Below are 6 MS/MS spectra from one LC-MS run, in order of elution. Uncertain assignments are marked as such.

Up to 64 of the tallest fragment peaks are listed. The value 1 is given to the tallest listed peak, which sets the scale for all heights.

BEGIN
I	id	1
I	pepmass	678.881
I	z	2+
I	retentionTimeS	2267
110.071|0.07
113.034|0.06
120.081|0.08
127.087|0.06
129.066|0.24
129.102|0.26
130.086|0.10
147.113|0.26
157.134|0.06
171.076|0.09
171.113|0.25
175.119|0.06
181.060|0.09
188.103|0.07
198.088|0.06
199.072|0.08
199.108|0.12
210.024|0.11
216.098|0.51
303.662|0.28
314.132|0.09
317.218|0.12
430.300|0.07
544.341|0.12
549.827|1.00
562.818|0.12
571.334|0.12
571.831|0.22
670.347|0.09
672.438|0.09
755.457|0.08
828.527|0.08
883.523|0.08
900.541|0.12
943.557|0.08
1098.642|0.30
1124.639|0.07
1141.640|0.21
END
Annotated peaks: b2 at 216.098; y1 at 147.113; y1-H2O at 129.102; y10 at 1141.640; y10-NH3²⁺ at 562.818; y3 at 317.218; y5 at 544.341; y10²⁺ at 571.334; y1-NH3 at 130.086; internal-PTD at 314.132; y7 at 828.527; b2-NH3 at 199.072; y8 at 943.557; a2 at 188.103; y10-NH3 at 1124.639; y4 at 430.300; b2-H2O at 198.088
Candidate: TNPTDLK[+43.0058]NIGLK, 0.70; none of these, 0.30
Observed mass: 1355.747 Da

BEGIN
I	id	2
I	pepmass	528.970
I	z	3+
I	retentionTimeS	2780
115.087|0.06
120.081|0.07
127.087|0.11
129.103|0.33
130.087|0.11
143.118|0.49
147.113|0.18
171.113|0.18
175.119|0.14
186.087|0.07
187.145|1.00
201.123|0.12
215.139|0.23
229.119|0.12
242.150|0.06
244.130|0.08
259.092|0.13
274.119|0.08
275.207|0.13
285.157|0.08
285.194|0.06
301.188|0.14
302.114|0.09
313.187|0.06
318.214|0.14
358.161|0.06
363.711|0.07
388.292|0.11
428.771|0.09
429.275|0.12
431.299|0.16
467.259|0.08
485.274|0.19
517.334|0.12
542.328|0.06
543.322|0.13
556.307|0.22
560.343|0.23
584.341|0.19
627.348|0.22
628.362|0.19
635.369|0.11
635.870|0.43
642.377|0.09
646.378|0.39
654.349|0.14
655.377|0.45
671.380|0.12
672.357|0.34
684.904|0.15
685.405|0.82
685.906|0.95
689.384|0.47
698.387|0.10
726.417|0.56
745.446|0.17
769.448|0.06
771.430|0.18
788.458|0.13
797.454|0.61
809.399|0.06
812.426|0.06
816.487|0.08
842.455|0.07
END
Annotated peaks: b9 at 797.454; b8 at 726.417; a2 at 143.118; y5 at 689.384; b7 at 655.377; y5-NH3 at 672.357; y1-H2O at 129.103; y4 at 560.343; b5 at 485.274; b6 at 584.341; b2 at 171.113; y1 at 147.113; y6-NH3 at 771.430; y3 at 431.299; y2 at 318.214; y2-NH3 at 301.188; internal-EE at 259.092; y6 at 788.458; internal-ID at 229.119; internal-ID-CO at 201.123; y5-H2O at 671.380; y1-NH3 at 130.087; internal-DK at 244.130; b5-H2O at 467.259; b8²⁺ at 363.711; y7-NH3 at 842.455; internal-LK[+43.0058] at 285.194; internal-VEE at 358.161; internal-AVAA at 313.187; internal-AVA at 242.150; y4-H2O at 542.328
Candidate: GIDKAVAAAVEELK[+43.0058]K, 0.90
Formula: C69H121N19O23 | Bonds covered: 11 of 14 | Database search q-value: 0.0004 | Observed mass: 1583.888 Da

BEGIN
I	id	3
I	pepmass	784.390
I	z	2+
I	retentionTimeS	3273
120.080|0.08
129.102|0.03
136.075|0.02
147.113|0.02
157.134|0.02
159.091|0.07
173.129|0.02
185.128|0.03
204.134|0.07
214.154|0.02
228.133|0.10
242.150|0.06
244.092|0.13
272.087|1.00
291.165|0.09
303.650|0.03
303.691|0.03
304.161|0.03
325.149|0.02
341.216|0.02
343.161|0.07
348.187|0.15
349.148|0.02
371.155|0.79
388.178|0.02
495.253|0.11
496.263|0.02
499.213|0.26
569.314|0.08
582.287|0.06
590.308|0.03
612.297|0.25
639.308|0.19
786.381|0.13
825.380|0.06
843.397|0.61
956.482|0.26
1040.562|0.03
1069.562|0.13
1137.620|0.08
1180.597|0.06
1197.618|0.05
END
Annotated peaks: b3 at 272.087; b4 at 371.155; y9 at 843.397; b5 at 499.213; y10 at 956.482; b6 at 612.297; y7 at 639.308; y4 at 348.187; y11 at 1069.562; a3 at 244.092; y8 at 786.381; y5 at 495.253; internal-VQ at 228.133; y3 at 291.165; imm F at 120.080; a4 at 343.161; y2 at 204.134; y6 at 582.287; y12-NH3 at 1180.597; y9-H2O at 825.380; internal-QL at 242.150; y12 at 1197.618; y1-H2O at 129.102; y12-H2O²⁺ at 590.308; internal-QL-CO at 214.154; y1 at 147.113; internal-GFGS at 349.148; internal-VQL at 341.216
Candidate: [+27.9949]-GDAVQLIGFGSFGSGK, 0.90
Formula: C70H106N18O23 | Bonds covered: 13 of 15 | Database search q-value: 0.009 | Protein match: Bacterial DNA-binding family protein (hupB, A0A081V8L5) | Observed mass: 1566.765 Da

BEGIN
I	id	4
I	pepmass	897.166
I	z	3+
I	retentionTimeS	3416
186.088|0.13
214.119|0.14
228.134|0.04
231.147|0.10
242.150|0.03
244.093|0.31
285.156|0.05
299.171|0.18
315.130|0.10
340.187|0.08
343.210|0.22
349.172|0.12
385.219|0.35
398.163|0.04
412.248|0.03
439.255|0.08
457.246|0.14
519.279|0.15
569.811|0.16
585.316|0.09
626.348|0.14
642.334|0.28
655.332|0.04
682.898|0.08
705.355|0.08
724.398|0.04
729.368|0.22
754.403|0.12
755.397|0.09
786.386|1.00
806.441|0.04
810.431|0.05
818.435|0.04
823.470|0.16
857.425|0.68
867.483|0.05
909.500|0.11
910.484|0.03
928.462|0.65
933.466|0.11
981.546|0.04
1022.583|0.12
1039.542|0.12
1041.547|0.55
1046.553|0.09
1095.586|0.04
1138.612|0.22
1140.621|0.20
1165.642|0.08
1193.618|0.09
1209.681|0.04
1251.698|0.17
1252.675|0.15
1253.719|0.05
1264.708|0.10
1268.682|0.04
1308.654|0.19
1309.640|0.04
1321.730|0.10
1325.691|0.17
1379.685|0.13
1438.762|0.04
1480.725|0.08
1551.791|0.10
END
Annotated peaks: y8 at 786.386; y9 at 857.425; y10 at 928.462; y11 at 1041.547; y6 at 642.334; y7 at 729.368; y3 at 343.210; b11 at 1138.612; y12 at 1140.621; y14-NH3 at 1308.654; internal-LGQ at 299.171; b12 at 1251.698; y14 at 1325.691; b8 at 823.470; b11²⁺ at 569.811; y4 at 457.246; b12²⁺ at 626.348; internal-GQ at 186.088; b10 at 1039.542; y5 at 585.316; b24-NH3²⁺ at 1165.642; b13²⁺ at 682.898; internal-GQV at 285.156; b7 at 724.398; b3 at 228.134; y13 at 1268.682; y15 at 1438.762; b8-NH3 at 806.441; b9 at 910.484
Candidate: AGVKPE[+14.0157]QVSEVILGQVLAAGSGQNPAR, 0.60; AGVK[+14.0157]PEQVSEVILGQVLAAGSGQNPAR, 0.25; none of these, 0.15
Observed mass: 2688.476 Da

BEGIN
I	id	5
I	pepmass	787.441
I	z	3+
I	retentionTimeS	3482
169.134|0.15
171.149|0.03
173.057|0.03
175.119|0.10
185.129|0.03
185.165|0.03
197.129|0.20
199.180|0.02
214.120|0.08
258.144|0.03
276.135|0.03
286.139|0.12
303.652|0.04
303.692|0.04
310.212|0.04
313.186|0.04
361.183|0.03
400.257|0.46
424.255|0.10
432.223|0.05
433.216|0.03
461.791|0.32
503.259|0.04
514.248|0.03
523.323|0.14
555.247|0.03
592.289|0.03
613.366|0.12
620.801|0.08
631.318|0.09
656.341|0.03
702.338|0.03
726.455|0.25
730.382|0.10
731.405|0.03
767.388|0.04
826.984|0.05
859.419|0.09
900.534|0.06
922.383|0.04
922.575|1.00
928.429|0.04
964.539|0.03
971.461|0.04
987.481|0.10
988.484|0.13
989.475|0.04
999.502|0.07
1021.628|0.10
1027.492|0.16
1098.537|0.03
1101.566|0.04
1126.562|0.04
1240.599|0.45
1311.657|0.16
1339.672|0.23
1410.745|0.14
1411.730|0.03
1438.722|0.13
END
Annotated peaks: no assignments
Candidate: none found
Observed mass: 2359.301 Da

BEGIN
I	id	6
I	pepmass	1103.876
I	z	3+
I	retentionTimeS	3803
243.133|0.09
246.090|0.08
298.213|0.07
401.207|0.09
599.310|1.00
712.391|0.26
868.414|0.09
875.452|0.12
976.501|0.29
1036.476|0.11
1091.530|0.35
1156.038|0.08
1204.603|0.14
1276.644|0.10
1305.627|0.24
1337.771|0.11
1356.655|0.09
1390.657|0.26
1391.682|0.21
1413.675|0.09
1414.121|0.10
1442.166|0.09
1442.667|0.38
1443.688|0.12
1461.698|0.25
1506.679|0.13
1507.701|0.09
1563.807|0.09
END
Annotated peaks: b6 at 599.310; y9 at 1091.530; y8 at 976.501; y12 at 1390.657; y6 at 712.391; y13 at 1461.698; y24²⁺ at 1305.627; y10 at 1204.603; y28²⁺ at 1506.679; y13-H2O at 1443.688; y7 at 875.452; internal-LE at 243.133; y27²⁺ at 1442.166; y26²⁺ at 1413.675; y3 at 401.207; internal-MN at 246.090; b3 at 298.213
Candidate: LALEGDTGELGEVAIMNLADALDTYIPTPER with a sodium ion in place of a proton (+21.982 Da); the site is not settled, 0.40; none of these, 0.60
Observed mass: 3308.606 Da

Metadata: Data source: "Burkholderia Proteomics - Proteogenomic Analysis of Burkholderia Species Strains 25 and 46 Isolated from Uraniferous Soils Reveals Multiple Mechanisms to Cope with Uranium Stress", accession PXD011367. Taxonomy: Burkholderia sp. H5.7(2011). Experimental condition: strain: SRS-46; genome: SAMN08567954; material: cells; treatment: untreated (no uranium); dose: 0 µM uranium; time: 1 day; medium: 4 M medium with 0.04% yeast extract. The protease used was trypsin. Instrument for these spectra: Q Exactive.